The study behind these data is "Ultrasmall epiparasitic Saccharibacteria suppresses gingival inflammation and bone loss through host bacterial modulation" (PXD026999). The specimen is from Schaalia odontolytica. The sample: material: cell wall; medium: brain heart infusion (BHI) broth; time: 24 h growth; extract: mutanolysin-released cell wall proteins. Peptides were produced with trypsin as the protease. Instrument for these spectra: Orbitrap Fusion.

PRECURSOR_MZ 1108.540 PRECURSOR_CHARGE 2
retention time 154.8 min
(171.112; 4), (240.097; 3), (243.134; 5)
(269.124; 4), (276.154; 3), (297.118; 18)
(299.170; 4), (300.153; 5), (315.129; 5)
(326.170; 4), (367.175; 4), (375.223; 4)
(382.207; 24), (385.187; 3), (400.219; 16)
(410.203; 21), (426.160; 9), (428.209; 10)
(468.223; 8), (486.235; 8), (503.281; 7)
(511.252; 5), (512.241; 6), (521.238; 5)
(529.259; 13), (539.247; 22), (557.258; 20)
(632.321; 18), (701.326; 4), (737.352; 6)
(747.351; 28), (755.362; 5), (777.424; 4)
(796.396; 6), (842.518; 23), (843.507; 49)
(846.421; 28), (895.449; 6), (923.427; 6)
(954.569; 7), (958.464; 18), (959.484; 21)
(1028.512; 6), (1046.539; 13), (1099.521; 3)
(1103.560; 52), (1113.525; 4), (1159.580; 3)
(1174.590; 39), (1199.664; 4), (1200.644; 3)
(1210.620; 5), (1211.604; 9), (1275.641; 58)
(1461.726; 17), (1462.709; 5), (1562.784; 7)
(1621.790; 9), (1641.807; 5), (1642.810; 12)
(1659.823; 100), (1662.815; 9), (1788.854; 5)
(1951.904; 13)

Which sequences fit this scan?
1. EGAGLEPTWTAGSIVDEQVEK - 0.99

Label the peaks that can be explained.
171.112 = GL internal; 240.097 = b3-H2O; 243.134 = LE internal; 276.154 = y2; 297.118 = b4-H2O; 299.170 = GAGL internal; 300.153 = GLE internal; 315.129 = b4; 367.175 = PTW-H2O internal; 375.223 = y3; 385.187 = PTW internal; 400.219 = a5; 410.203 = b5-H2O; 428.209 = b5; 486.235 = PTWT internal; 503.281 = y4; 529.259 = a6; 539.247 = b6-H2O; 557.258 = b6; 632.321 = y5; 737.352 = b8-H2O; 747.351 = y6; 755.362 = b8; 846.421 = y7; 923.427 = b9-H2O; 1028.512 = y9-H2O; 1046.539 = y9; 1099.521 = parent-H2O^2+; 1103.560 = y10; 1113.525 = b11; 1174.590 = y11; 1275.641 = y12; 1461.726 = y13; 1562.784 = y14; 1641.807 = y15-H2O; 1642.810 = y15-NH3; 1659.823 = y15; 1788.854 = y16

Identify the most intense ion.
The signal at m/z 1659.823 corresponds to y15, namely the last 15 residues (PTWTAGSIVDEQVEK), charge 1+.

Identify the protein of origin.
GMP synthase [glutamine-hydrolyzing] (guaA, A0A0V8RS14), residues 186 to 206.